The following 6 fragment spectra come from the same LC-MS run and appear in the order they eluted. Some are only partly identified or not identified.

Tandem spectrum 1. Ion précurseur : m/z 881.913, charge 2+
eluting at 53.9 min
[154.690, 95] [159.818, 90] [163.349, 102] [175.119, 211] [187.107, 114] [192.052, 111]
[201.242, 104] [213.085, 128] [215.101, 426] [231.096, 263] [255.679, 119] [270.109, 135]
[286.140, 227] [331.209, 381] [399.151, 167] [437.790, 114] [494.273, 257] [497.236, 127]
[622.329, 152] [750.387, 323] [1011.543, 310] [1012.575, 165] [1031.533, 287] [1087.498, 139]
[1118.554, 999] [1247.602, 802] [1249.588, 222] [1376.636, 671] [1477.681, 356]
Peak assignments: 175.119 is y1, 331.209 is y3, 494.273 is y4, 622.329 is y5, 750.387 is y6, 1031.533 is y9, 1118.554 is y10, 1247.602 is y11, 1376.636 is y12, 1477.681 is y13, 215.101 is b2, 286.140 is b3, 187.107 is a2, 213.085 is int. TE-H2O, 231.096 is int. TE
Match: VDATEESD(-18.01)LAQQYGVR
Certainty: 85%
Mods: dehydration on D8; Chemical formula: C74H115N21O29; Organism: Homo sapiens; Order not fixed by the main ion series: V1-D2, D8-A10, G14-V15

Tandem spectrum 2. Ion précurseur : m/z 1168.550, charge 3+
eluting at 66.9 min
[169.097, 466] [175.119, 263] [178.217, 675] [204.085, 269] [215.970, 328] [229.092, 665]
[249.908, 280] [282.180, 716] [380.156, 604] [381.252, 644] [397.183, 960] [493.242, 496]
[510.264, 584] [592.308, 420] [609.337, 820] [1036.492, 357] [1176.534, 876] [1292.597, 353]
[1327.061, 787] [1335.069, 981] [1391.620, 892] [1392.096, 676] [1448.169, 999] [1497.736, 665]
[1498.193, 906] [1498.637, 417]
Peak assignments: 175.119 is y1, 1176.534 is y11, 1335.069 is y24++, 1391.620 is y25++, 1448.169 is y26++, 229.092 is b2, 397.183 is b4, 510.264 is b5, 609.337 is b6, 380.156 is b4-NH3, 493.242 is b5-NH3, 592.308 is b6-NH3, 169.097 is int. PA, 282.180 is int. PAI, 381.252 is int. PAIV
Match: NNPAIVIIGNNGQIHYDHQNDGAS(+27.99)QALASC(+57.02)QR
Certainty: 20%
Other contenders: NNPAIVIIGNNGQIHYDHQNDGASQALAS(+27.99)C(+57.02)QR (20%)
Same sequence; the site is what is uncertain.

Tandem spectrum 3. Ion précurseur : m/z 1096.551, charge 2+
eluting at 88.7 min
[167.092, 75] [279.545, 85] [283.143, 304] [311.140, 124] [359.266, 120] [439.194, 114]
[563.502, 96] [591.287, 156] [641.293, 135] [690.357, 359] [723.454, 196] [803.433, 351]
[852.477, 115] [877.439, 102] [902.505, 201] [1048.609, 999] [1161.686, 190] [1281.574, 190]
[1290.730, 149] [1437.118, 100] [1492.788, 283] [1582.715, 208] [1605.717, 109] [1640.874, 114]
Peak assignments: 359.266 is y3, 723.454 is y6, 852.477 is y7, 1048.609 is y9, 1161.686 is y10, 1290.730 is y11, 1492.788 is y13, 877.439 is y15++, 311.140 is b2, 439.194 is b3, 283.143 is a2, 591.287 is int. PVEHQ, 690.357 is int. PVEHQV
Match: FYQNFSDEIPVEHQVLVK
Certainty: 90%
Mods: none; Chemical formula: C102H150N24O30; Organism: Homo sapiens; Order not fixed by the main ion series: F1-Y2, N4-F5, S6-D7, P10-V11, H13-V15, L16-K18

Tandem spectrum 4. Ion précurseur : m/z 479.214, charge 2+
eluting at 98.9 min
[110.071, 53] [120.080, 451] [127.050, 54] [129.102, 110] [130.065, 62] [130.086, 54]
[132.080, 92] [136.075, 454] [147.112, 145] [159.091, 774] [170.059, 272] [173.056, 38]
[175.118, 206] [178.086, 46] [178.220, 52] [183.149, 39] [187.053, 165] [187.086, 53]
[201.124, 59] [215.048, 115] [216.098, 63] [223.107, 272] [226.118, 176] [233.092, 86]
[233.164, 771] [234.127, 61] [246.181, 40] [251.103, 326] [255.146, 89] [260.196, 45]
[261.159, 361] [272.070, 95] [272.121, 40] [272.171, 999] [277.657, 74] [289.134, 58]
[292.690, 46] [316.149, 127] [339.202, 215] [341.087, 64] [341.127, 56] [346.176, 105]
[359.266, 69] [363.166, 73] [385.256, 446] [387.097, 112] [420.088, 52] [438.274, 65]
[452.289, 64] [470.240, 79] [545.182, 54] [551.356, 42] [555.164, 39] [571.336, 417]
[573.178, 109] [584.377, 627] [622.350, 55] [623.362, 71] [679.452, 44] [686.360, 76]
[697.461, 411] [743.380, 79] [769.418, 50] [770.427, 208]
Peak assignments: 175.118 is y1, 272.171 is y2, 385.256 is y3, 571.336 is y4, 686.360 is y5, 743.380 is y6, 215.048 is b2, 272.070 is b3, 387.097 is b4, 573.178 is b5, 255.146 is y2-NH3, 277.657 is y4-NH3++, 555.164 is b5-H2O, 187.053 is a2, 545.182 is a5, 159.091 is immonium W
Match: C(+39.99)AGDWLPR
Certainty: 75%

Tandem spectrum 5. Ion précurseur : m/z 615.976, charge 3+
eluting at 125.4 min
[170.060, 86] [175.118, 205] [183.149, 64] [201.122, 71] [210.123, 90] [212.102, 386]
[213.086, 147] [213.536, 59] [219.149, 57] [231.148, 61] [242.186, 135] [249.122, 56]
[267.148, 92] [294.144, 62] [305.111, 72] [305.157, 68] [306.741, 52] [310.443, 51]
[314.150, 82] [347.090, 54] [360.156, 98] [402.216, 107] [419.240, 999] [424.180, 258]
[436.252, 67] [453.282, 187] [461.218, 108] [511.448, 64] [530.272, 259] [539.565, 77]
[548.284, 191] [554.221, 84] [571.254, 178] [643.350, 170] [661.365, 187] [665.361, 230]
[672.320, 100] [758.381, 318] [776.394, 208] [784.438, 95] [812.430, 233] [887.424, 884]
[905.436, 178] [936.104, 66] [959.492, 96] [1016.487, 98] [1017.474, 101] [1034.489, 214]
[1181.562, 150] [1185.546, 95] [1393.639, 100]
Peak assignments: 175.118 is y1, 419.240 is y3, 210.123 is y3++, 548.284 is y4, 661.365 is y5, 758.381 is y6, 887.424 is y7, 1034.489 is y8, 1181.562 is y9, 1393.639 is y11, 242.186 is b2, 453.282 is b4, 665.361 is b6, 812.430 is b7, 959.492 is b8, 1185.546 is b10, 305.157 is y2-NH3, 402.216 is y3-NH3, 530.272 is y4-H2O, 643.350 is y5-H2O, 1016.487 is y8-H2O, 1017.474 is y8-NH3, 436.252 is b4-NH3, 784.438 is a7, 212.102 is int. PN, 213.086 is int. PD, 360.156 is int. PDF, 424.180 is int. PNPD, 571.254 is int. PNPDF
Match: KIPNPDFFED(-18.01)LEPFR
Certainty: 70%
Other contenders: KIPNPDFFE(-18.01)DLEPFR (15%)
Same sequence; the site is what is uncertain.
Organism: Homo sapiens

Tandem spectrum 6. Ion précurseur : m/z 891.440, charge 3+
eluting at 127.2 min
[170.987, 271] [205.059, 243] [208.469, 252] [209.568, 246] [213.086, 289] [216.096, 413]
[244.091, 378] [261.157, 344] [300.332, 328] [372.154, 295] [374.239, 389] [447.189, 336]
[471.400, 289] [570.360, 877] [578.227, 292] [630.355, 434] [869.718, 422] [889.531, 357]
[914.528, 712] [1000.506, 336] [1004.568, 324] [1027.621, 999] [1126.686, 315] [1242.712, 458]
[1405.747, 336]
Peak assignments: 261.157 is y2, 374.239 is y3, 570.360 is y5, 914.528 is y8, 1027.621 is y9, 1126.686 is y10, 1000.506 is y17++, 372.154 is int. QEN
Match: TSQENISFETMYDVLS(+27.99)TKPVLNK
Certainty: 30%
Other contenders: TSQENISFETMYDVLST(+27.99)KPVLNK (10%)
Same sequence; the site is what is uncertain.

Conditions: Source organism: Homo sapiens. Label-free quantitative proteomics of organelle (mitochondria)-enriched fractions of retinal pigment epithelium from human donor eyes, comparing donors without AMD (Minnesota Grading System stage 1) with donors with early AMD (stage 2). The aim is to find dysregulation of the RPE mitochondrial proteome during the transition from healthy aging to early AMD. Conditions of this sample: material: retinal pigment epithelium, organelle-enriched fraction; clinical group: no AMD (Minnesota Grading System stage 1). Enzyme used for proteolysis: trypsin. Mass spectrometer used: Orbitrap Fusion Lumos.